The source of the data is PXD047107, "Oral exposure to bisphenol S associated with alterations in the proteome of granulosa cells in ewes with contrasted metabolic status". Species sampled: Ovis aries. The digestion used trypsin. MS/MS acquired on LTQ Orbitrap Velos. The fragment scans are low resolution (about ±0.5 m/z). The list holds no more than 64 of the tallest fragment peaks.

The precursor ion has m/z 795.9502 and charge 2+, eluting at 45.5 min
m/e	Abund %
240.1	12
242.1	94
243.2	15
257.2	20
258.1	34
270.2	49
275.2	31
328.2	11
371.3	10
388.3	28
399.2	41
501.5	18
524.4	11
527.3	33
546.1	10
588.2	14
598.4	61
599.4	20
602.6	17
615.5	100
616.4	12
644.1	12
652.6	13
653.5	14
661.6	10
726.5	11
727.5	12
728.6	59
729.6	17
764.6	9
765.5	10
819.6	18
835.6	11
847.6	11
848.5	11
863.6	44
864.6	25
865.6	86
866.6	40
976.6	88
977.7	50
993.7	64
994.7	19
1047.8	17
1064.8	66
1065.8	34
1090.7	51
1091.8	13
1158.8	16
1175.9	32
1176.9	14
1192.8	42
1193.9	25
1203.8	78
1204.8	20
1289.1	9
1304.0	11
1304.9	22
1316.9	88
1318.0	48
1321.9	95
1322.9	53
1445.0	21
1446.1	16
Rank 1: (+57.02)-VIEQAQHINLLQK
P(correct): 75%
Precursor neutral mass: 1589.886 Da
Fragment matches: {"275.2": "y2 +QK", "388.3": "y3 +L", "501.5": "y4 +L", "615.5": "y5 +N", "728.6": "y6 +I", "865.6": "y7 +H", "993.7": "y8 +Q", "1064.8": "y9 +A", "1192.8": "y10 +Q", "1321.9": "y11 +E", "661.6": "y11++", "270.2": "b2 +(+57.02)-VI", "399.2": "b3 +E", "527.3": "b4 +Q", "598.4": "b5 +A", "726.5": "b6 +Q", "863.6": "b7 +H", "976.6": "b8 +I", "1090.7": "b9 +N", "546.1": "b9++", "1203.8": "b10 +L", "602.6": "b10++", "1316.9": "b11 +L", "1445.0": "b12 +Q", "257.2": "y2-H2O", "847.6": "y7-H2O", "1047.8": "y9-NH3", "652.6": "y11-H2O++", "835.6": "a7", "371.3": "a3 or y3-NH3", "599.4": "b5 13C", "616.4": "y5 13C", "729.6": "y6 13C", "864.6": "b7 13C", "866.6": "y7 13C", "977.7": "b8 13C", "994.7": "y8 13C", "1065.8": "y9 13C", "1091.8": "b9 13C", "1193.9": "y10 13C", "1204.8": "b10 13C", "1318.0": "b11 13C", "1322.9": "y11 13C", "1446.1": "b12 13C"}